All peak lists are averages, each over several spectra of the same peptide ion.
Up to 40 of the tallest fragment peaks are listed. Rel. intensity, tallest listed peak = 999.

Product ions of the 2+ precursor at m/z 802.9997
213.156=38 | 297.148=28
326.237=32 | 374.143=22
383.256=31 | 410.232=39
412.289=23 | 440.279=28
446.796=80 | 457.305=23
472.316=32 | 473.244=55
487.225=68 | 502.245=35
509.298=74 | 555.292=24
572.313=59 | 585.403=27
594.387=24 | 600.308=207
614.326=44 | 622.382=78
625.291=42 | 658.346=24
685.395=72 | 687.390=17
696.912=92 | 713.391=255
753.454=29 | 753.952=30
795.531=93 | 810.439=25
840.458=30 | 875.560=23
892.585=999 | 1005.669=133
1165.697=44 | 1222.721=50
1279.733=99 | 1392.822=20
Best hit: VLLGGC(+57.02)IPPLLALLR, confident
Molecular formula: C75H133N19O17S
Theoretical neutral mass: 1603.9848 Da
Matched intensity: 80%
Bonds covered: 10 of 14
Residues whose order the peaks leave open: P9-L10, A12-R15
Marked peaks: {"b2": 213.156, "b3": 326.237, "b4": 383.256, "a5": 412.289, "b5": 440.279, "y8 2+": 446.796, "y4": 472.316, "a6": 572.313, "y5": 585.403, "b6": 600.308, "a7": 685.395, "y13 2+": 696.912, "b7": 713.391, "y14 2+": 753.454, "y14 2+ isotope": 753.952, "y7": 795.531, "b8": 810.439, "y8-NH3": 875.560, "y8": 892.585, "y9": 1005.669, "y10": 1165.697, "y11": 1222.721, "y12": 1279.733, "y13": 1392.822}

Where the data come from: This sample is of Zea mays origin. Fragmentation mode: CID.